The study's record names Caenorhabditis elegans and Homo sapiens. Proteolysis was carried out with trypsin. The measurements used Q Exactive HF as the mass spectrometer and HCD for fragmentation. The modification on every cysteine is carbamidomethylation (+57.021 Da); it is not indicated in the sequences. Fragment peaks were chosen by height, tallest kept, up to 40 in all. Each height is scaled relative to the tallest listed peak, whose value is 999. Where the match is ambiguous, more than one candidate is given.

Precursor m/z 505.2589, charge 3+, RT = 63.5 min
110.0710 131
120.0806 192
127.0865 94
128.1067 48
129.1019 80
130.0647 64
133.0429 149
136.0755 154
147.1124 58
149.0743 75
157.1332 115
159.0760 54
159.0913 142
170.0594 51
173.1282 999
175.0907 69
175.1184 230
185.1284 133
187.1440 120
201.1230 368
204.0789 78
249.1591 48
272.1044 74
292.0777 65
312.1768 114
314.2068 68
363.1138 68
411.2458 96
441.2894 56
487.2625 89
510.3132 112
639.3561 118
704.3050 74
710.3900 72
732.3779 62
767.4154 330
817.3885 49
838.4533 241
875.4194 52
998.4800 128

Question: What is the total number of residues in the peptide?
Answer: It contains 14 residues.

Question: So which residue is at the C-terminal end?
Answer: Residue: arginine (R).

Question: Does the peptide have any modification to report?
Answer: Modifications to report: none.

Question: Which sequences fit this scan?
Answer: SLLAMCAGAEVVHR
Match confidence: 99%
Other candidates: none found

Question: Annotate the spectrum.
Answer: 110.0710 is immonium H | 133.0429 is immonium C(cam) | 157.1332 is LA-CO internal | 173.1282 is a2 | 175.1184 is y1 | 185.1284 is LA internal | 201.1230 is b2 | 292.0777 is MC internal | 312.1768 is y2 | 314.2068 is b3 | 363.1138 is AMC internal | 411.2458 is y3 | 510.3132 is y4 | 639.3561 is y5 | 710.3900 is y6 | 767.4154 is y7 | 838.4533 is y8 | 998.4800 is y9

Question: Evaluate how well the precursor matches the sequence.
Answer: The theoretical m/z is 505.2586, which gives an error of +0.5 ppm.